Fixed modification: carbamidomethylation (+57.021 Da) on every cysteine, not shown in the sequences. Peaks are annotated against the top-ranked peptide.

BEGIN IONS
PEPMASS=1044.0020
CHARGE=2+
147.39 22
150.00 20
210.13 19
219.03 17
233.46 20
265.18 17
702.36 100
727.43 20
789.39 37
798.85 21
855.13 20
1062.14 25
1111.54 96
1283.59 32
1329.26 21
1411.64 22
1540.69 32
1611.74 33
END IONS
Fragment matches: y6 702.36, y7 +S 789.39, y10 +GQH 1111.54, y12 +GD 1283.59, y13 +Q 1411.64, y14 +E 1540.69, y15 +A 1611.74
Peptide candidates: {"KVTFAEQGDGQHSPGEMLR": "high"}
Modified residues: none; Elemental formula: C88H139N27O30S; Monoisotopic mass: 2085.9902 Da; Intensity explained: 61%; Cleavages seen: 7 of 18; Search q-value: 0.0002; Order taken from the database: K1-F4, G8-D9, G10-H12, P14-R19

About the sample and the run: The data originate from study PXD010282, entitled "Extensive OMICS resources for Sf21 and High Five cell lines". Species in the dataset: Spodoptera frugiperda and Trichoplusia ni. The protease used was trypsin. Processing: isotope clusters collapsed and converted to charge 1; other peaks left as measured.